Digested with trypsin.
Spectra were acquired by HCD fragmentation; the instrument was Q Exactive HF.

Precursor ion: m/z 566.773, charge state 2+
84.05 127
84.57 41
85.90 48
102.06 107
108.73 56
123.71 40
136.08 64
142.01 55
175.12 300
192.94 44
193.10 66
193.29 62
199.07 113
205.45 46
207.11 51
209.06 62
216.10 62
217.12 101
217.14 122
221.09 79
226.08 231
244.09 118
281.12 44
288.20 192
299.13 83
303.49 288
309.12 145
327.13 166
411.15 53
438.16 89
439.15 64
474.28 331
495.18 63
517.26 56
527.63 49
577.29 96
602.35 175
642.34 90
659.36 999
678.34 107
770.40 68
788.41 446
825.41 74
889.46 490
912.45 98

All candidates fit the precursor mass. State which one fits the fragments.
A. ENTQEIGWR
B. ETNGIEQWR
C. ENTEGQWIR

Answer: C
The b and y ion matches total 4 for A, 2 for B and 8 for C.

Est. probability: 0.99
Peaks accounted for:
  84.05 imm. E-H2O
  102.06 a1
  175.12 y1
  216.10 a2
  226.08 b2-H2O
  244.09 b2
  288.20 y2
  327.13 b3-H2O
  474.28 y3
  602.35 y4
  642.34 y5-NH3
  659.36 y5
  770.40 y6-H2O
  788.41 y6
  889.46 y7
Probable second peptide in the scan: GYSFTTTAER/2 at m/z 566.77, with b2 221.09, y5 577.29, y6 678.34, y7 825.41, y8 912.45